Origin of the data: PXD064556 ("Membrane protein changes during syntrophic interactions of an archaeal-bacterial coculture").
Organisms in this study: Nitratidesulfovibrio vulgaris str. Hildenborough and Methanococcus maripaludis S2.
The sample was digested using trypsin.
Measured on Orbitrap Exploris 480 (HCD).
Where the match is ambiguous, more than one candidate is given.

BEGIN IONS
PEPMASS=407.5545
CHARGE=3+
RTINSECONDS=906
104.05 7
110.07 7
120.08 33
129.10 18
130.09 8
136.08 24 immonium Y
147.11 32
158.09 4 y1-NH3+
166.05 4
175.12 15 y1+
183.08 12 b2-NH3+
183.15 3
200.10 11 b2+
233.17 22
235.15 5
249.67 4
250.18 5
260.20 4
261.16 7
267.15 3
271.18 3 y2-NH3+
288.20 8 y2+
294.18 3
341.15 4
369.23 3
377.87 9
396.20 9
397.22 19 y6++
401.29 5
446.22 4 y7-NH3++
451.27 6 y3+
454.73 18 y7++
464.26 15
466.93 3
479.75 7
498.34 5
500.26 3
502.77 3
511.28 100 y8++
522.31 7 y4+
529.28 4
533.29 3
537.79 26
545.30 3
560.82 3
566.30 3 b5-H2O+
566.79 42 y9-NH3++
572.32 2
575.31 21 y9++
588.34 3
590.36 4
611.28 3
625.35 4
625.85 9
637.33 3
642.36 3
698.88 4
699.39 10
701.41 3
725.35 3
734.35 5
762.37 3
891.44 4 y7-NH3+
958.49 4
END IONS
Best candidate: AQIDRDAYLR (0.99)
Mods: none
Molecular formula: C52H85N17O17
Precursor error: +8.8 ppm
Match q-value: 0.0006
Taxon: Nitratidesulfovibrio vulgaris